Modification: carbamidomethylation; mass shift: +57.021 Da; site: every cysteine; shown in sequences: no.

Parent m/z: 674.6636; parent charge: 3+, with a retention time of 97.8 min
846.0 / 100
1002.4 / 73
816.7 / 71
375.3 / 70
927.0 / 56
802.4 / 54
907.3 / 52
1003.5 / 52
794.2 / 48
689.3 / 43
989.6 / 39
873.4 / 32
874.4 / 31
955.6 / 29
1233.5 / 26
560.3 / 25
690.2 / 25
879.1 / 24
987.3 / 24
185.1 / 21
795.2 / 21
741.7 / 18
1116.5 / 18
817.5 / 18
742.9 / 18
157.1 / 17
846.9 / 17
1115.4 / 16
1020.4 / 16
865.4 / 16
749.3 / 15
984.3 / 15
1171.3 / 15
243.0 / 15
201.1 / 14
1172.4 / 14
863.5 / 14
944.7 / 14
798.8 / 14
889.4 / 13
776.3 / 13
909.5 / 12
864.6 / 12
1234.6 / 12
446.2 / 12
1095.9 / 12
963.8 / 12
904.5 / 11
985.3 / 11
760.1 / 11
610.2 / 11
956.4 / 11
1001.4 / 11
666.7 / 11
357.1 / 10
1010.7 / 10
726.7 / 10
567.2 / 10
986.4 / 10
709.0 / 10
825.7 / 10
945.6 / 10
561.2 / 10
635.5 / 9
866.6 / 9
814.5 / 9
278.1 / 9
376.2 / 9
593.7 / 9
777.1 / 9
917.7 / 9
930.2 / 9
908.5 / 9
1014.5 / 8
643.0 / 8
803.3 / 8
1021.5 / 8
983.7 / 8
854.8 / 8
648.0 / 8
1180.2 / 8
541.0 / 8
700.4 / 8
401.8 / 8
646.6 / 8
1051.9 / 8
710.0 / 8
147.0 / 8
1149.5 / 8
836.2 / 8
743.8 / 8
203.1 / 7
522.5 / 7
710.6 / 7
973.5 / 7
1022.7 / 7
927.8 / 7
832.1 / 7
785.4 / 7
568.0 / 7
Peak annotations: 147.0 (y1) | 157.1 (a2) | 185.1 (b2) | 278.1 (y2) | 375.3 (y3) | 376.2 (y3 iso1) | 401.8 (y7(2+)) | 446.2 (y4) | 560.3 (y5) | 561.2 (y5 iso1) | 689.3 (y6) | 690.2 (y6 iso1) | 794.2 (y14(2+) or b7) | 802.4 (y7) | 803.3 (y7 iso1) | 873.4 (y8) | 907.3 (b8) | 908.5 (b8 iso1) | 1002.4 (y9) | 1003.5 (y9 iso1) | 1020.4 (b9) | 1021.5 (b9 iso1) | 1149.5 (b10)
Best candidate: IAYSDEDLIEALENAPMK
Probability correct: 0.99
PTMs: none
Elemental formula: C88H140N20O32S
Calculated mass: 2020.9663 Da
Precursor error: +1.3 ppm
Matched intensity: 35%
Backbone bonds with an ion: 11 of 17
Protein: 4Fe-4S binding domain protein (HMPREF0389_01130, D6GSP3)
Protein positions: 22-39
Measured neutral mass: 2020.969 Da
Residues the ladder does not order: I1-A2, Y3-L8

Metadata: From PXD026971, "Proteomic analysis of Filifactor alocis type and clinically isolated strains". The analysed material came from Filifactor alocis. The study compares the whole proteomes of a Filifactor alocis reference strain and nine clinical oral isolates by label-free quantification, in triplicate cultures per strain. Strains carrying the RTX toxin gene ftxA are compared with strains lacking it. The sample: material: cells; medium: fastidious anaerobe agar; time: 3 days; extract: tryptic digest (PreOmics iST). The proteins underwent trypsin digestion. Acquired on Orbitrap Fusion with HCD. Expect fragment mass errors of up to 0.5 m/z.